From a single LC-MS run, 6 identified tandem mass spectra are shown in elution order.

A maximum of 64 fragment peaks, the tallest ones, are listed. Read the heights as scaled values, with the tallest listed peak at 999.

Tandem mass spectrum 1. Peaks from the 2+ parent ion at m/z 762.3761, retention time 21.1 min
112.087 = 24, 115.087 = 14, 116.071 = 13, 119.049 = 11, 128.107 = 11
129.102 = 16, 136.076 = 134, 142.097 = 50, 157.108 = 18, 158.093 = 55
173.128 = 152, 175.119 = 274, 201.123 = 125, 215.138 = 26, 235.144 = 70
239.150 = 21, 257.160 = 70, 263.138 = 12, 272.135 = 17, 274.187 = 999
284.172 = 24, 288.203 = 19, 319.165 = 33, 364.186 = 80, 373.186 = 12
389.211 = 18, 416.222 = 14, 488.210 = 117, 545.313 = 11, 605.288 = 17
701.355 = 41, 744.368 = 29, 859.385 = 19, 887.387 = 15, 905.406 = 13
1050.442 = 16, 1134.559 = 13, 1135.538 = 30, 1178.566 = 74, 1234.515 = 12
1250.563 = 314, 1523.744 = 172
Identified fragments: 175.119 (y1), 274.187 (y2), 389.211 (y3), 545.313 (y4), 201.123 (b2), 364.186 (b3), 1135.538 (b10), 1250.563 (b11), 157.108 (y1-H2O), 158.093 (y1-NH3), 257.160 (y2-NH3), 744.368 (y6-NH3), 859.385 (y7-NH3), 173.128 (a2), 1523.744 (prec), 235.144 (internal-VY-CO), 263.138 (internal-VY), 272.135 (internal-RD), 488.210 (internal-DSER), 112.087 (Imm-R-NH3), 136.076 (Imm-Y)
Match: TVYVNADSERDVR
ID confidence: very strong
Calculated monoisotopic mass: 1522.7376 Da | Mass error: +0.0 ppm | Bonds covered: 6 of 12 | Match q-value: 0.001 | Order not fixed by the main ion series: T1-V2, V4-E9

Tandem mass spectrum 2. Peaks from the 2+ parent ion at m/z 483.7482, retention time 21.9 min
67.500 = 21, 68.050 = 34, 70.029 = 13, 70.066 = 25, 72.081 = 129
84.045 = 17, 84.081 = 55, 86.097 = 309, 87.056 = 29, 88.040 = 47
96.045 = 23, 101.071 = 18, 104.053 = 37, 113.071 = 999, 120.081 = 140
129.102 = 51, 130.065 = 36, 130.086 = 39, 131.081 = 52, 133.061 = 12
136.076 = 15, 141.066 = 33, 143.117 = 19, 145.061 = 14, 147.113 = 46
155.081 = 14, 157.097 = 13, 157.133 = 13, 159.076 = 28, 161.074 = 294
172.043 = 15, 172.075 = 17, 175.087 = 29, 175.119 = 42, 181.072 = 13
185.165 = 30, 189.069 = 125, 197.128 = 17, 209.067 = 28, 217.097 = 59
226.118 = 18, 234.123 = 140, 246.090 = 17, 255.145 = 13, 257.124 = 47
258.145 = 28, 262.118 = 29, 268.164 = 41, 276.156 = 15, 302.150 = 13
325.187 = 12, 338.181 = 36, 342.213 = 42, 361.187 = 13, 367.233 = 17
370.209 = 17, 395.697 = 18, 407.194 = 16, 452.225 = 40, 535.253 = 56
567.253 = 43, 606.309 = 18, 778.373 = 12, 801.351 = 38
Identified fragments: 147.113 (y1), 606.309 (y6), 262.118 (b2), 361.187 (b3), 129.102 (y1-H2O), 130.086 (y1-NH3), 87.056 (a1), 234.123 (a2), 72.081 (Imm-V), 84.045 (Imm-E-H2O), 84.081 (Imm-K-NH3), 120.081 (Imm-F)
Match: NFVVEGSSK
ID confidence: strong
Calculated monoisotopic mass: 965.4818 Da | Mass error: +0.0 ppm | Bonds covered: 3 of 8 | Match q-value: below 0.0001 | Order not fixed by the main ion series: N1-F2, V4-S8
Apparently also in the isolation window: GMGSVGAMEK, charge 2, m/z 483.72; its peaks: 189.069 (b2), 246.090 (b3), 276.156 (y2), 407.194 (y3), 535.253 (y5), 778.373 (y8)

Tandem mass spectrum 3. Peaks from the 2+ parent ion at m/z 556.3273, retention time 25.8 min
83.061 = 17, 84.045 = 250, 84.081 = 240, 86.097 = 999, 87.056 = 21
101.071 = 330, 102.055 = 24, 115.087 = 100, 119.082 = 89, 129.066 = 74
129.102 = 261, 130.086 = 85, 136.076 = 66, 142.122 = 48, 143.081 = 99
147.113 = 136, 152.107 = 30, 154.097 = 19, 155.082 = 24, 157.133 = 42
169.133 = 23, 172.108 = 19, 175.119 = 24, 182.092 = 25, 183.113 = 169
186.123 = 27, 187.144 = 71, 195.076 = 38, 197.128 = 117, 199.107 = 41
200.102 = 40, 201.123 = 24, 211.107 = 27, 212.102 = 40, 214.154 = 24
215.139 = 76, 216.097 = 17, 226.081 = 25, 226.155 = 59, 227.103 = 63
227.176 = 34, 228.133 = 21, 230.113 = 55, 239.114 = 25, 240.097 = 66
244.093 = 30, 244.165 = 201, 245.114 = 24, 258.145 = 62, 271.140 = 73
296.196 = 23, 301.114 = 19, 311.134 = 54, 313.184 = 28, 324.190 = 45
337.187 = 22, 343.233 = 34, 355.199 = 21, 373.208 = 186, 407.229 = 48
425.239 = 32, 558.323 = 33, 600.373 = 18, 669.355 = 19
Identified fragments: 147.113 (y1), 244.165 (y2), 343.233 (y3), 600.373 (y6), 143.081 (b2), 271.140 (b3), 129.102 (y1-H2O), 130.086 (y1-NH3), 226.155 (y2-H2O), 115.087 (a2), 258.145 (internal-SAV), 296.196 (internal-VVP), 84.045 (Imm-Q-NH3), 84.081 (Imm-K-NH3), 86.097 (Imm-L/I), 101.071 (Imm-Q)
Match: AAQIQSAVVPK
ID confidence: very strong
Calculated monoisotopic mass: 1110.6397 Da | Mass error: +0.3 ppm | Bonds covered: 6 of 10 | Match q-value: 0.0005 | Order not fixed by the main ion series: I4-Q5, S6-V8

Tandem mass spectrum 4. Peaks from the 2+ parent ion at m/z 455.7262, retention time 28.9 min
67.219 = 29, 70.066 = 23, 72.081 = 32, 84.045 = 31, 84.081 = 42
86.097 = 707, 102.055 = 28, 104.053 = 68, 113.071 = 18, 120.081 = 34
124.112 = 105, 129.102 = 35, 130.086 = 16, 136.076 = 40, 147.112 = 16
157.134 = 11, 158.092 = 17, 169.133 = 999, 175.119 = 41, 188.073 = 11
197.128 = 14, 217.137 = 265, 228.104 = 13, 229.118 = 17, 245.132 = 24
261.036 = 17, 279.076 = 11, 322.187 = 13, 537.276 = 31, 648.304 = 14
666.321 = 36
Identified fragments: 175.119 (y1), 322.187 (y2), 537.276 (y4), 666.321 (y5), 245.132 (b2), 158.092 (y1-NH3), 648.304 (y5-H2O), 217.137 (a2), 84.045 (Imm-E-H2O), 86.097 (Imm-L/I), 102.055 (Imm-E), 104.053 (Imm-M), 120.081 (Imm-F)
Match: LMENTFR
ID confidence: strong
Calculated monoisotopic mass: 909.4378 Da | Mass error: +0.0 ppm | Bonds covered: 4 of 6 | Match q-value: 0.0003 | Order not fixed by the main ion series: L1-M2, N4-T5

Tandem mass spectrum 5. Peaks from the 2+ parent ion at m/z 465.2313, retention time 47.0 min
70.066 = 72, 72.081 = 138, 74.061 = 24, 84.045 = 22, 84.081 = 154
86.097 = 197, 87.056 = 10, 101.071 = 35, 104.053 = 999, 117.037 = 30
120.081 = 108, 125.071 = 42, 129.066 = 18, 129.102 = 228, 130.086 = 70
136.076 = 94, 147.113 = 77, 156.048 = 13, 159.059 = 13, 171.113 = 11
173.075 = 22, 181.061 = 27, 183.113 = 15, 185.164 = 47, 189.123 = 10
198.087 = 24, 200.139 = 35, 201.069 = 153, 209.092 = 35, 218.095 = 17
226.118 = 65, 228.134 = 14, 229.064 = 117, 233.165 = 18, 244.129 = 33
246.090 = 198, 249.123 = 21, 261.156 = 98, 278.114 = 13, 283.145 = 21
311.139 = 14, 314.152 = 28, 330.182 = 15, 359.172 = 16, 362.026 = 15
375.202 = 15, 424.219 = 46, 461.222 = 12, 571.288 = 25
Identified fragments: 147.113 (y1), 261.156 (y2), 424.219 (y3), 571.288 (y4), 246.090 (b2), 359.172 (b3), 129.102 (y1-H2O), 130.086 (y1-NH3), 244.129 (y2-NH3), 229.064 (b2-NH3), 218.095 (a2), 200.139 (internal-NL-CO), 228.134 (internal-NL), 278.114 (internal-YN), 283.145 (internal-FY-CO), 311.139 (internal-FY), 375.202 (internal-NLF), 84.081 (Imm-K-NH3), 86.097 (Imm-L/I), 87.056 (Imm-N), 104.053 (Imm-M), 120.081 (Imm-F), 136.076 (Imm-Y)
Match: MNLFYNK
ID confidence: very strong
Calculated monoisotopic mass: 928.4477 Da | Mass error: +0.4 ppm | Bonds covered: 5 of 6 | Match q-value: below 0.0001 | Order not fixed by the main ion series: M1-N2

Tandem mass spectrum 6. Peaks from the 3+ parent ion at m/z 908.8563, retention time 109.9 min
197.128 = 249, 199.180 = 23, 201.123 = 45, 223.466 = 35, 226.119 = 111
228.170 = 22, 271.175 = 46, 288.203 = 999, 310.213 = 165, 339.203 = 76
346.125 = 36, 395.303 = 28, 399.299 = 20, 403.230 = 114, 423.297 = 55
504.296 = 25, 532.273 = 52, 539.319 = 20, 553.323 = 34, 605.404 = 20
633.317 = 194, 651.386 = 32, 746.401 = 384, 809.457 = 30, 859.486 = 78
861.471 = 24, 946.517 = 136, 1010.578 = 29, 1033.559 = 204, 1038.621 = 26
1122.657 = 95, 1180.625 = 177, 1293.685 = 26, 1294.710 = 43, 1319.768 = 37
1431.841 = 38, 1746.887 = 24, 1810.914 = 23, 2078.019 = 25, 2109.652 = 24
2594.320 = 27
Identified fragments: 288.203 (y2), 403.230 (y3), 532.273 (y4), 633.317 (y5), 746.401 (y6), 859.486 (y7), 946.517 (y8), 1033.559 (y9), 1180.625 (y10), 1293.685 (y11), 228.170 (b2), 809.457 (b7), 1122.657 (b10), 1431.841 (b13), 271.175 (y2-NH3), 339.203 (b3-H2O), 553.323 (b10-NH3 2+), 651.386 (b12-NH3 2+), 197.128 (internal-PV), 201.123 (internal-LS), 226.119 (internal-PQ), 310.213 (internal-LPV), 346.125 (internal-TED), 423.297 (internal-ILPV), 539.319 (internal-PQLSI)
Match: VKENPQLSILPVIIFSSLITEDLR
ID confidence: very strong
Calculated monoisotopic mass: 2723.5473 Da | Mass error: -0.1 ppm | Bonds covered: 13 of 23 | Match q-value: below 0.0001 | Order not fixed by the main ion series: V1-K2, E3-L7, S8-L10, P11-I13, L23-R24

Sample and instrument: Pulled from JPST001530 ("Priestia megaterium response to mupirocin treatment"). This sample is of Priestia megaterium NBRC 15308 = ATCC 14581 origin. Experimental condition: strain: NBRC 15308 (ATCC 14581). Enzyme used for proteolysis: trypsin. Data were collected on Q Exactive.